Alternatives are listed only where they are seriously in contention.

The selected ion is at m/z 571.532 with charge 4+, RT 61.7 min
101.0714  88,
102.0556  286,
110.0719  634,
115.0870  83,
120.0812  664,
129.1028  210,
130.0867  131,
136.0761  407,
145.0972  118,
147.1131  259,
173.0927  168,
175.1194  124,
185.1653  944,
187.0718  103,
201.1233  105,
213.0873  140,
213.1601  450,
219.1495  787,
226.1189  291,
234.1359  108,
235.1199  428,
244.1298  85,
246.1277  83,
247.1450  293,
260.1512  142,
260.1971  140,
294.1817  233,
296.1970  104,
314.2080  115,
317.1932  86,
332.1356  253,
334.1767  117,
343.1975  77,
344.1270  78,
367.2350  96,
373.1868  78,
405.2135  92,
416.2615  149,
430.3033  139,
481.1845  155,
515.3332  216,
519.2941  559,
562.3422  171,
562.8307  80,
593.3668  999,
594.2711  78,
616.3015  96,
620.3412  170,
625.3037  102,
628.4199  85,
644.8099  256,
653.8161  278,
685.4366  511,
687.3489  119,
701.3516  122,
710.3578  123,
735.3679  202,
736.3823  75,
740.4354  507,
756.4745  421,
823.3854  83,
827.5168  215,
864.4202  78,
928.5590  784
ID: HPDMLTSVRPN(deam)GLEDTPQFK [85%]
Modified residues: deamidation on N11 | Chemical formula: C99H155N27O33S | Monoisotopic mass: 2282.1001 Da | Backbone bonds with an ion: 11 of 19 | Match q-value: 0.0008 | Measured neutral mass: 2282.099 Da
What each peak is: Q immonium (101.07), E immonium (102.06), H immonium (110.07), F immonium (120.08), y1-18 (129.10), y1-17 (130.09), y1 (147.11), b2 (235.12), y4^2 (260.15), y2 (294.18), b3-18 (332.14), internal PDM (344.13), internal PQF (373.19), y3-17 (405.21), b4 (481.18), y4 (519.29), b5 (594.27), b11-18^2 (616.30), y5 (620.34), b11^2 (625.30), b12-18^2 (644.81), b12^2 (653.82), b13-18^2 (701.35), b13^2 (710.36), y6 (735.37), b15-18^2 (823.39)

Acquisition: The protease here was trypsin. The measurements used Q Exactive HF as the mass spectrometer and HCD for fragmentation.